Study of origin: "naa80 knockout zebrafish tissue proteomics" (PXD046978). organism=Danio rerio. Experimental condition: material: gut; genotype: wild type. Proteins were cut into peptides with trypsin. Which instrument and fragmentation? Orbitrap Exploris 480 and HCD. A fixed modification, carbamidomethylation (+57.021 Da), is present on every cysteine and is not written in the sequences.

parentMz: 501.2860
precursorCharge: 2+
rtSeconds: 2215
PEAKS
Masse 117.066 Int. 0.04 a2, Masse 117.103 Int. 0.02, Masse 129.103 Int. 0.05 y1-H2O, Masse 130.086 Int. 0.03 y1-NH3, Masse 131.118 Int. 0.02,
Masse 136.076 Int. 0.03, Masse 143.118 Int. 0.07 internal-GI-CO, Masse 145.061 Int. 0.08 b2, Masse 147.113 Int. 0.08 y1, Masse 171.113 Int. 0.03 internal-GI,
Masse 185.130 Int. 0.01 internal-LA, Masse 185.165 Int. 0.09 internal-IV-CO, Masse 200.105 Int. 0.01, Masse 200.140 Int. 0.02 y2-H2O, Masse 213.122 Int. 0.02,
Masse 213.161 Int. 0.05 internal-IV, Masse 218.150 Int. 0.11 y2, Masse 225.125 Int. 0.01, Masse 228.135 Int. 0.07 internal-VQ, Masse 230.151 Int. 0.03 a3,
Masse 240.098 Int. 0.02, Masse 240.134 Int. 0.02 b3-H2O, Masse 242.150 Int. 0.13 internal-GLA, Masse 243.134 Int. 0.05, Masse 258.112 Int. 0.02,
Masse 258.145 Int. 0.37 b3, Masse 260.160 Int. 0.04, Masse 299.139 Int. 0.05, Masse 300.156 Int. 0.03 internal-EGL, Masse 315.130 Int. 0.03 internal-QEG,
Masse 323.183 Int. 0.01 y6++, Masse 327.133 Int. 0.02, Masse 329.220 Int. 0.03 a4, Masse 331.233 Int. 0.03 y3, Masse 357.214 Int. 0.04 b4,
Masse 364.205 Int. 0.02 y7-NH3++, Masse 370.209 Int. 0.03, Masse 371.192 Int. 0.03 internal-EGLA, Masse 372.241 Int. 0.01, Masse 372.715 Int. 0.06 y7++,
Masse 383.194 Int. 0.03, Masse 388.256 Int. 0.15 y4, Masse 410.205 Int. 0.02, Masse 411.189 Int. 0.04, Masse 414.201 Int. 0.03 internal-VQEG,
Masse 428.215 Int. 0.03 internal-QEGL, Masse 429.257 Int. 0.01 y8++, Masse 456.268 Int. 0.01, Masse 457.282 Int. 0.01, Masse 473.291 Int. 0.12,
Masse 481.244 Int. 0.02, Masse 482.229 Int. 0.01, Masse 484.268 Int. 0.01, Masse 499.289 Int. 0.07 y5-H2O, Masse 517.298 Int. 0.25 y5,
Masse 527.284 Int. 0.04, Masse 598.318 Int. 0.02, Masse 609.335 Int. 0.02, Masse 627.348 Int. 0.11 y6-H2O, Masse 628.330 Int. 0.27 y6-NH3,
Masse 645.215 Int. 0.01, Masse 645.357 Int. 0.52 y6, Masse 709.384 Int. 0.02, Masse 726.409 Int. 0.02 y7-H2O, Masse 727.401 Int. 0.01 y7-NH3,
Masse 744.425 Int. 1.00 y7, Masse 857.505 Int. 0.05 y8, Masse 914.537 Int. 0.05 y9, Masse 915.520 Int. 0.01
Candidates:
1. SGIVQEGLAK [99%]
Intensity explained: 84%; Bonds covered: 9 of 9; From protein: Vitellogenin 2 (vtg2, Q1MTC4); Measured neutral mass: 1000.557 Da; Peptide ends: one end was not made by the enzyme